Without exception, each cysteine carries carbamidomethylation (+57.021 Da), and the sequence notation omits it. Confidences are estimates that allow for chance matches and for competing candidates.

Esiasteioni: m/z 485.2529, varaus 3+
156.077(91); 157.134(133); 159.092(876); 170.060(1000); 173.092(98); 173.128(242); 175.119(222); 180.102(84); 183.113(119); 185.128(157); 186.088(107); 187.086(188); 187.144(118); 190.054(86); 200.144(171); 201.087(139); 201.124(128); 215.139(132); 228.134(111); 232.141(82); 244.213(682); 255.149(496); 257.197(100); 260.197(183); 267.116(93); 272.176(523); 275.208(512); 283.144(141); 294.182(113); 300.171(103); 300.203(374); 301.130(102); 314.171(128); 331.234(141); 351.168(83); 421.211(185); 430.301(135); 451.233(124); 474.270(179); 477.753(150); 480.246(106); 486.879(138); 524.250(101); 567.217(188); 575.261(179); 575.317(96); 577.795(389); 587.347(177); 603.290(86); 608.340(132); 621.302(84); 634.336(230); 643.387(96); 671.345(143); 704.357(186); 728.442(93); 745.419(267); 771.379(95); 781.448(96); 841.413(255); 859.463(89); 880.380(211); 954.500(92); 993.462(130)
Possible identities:
#1 WLAELHENADKK (secure, 99%)
Modifications: none; Calculated monoisotopic mass: 1452.7361 Da; Precursor mass error: +0.5 ppm; Explained intensity: 32%; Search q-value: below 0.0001; From protein: Small GTPase Rab11B (EHI_107250, A0A8U0WPZ4); Position in protein: 104-115; Species: Entamoeba histolytica; Observed mass: 1452.737 Da; Order taken from the database: A3-E4, N8-D10
Identified fragments: 159.092 Imm-W | 257.197 y2-H2O | 272.176 a2 | 275.208 y2 | 300.171 b2 | 314.171 internal-LAE | 421.211 y7(2+) | 451.233 internal-AELH | 477.753 y8(2+) | 524.250 b9-NH3(2+) | 575.317 y5 | 577.795 y10(2+) | 634.336 y11(2+) | 704.357 y6 | 841.413 y7 | 954.500 y8

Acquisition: Sample source (organism): Entamoeba histolytica HM-1:IMSS. Conditions of this sample: strain: HM-1:IMSS; material: trophozoites; genotype: HA-EhRacM overexpression; treatment: DSP crosslinking; medium: BIS medium; extract: anti-HA co-immunoprecipitation eluate. Proteins were subjected to digestion with trypsin. Instrument | Orbitrap Fusion Lumos.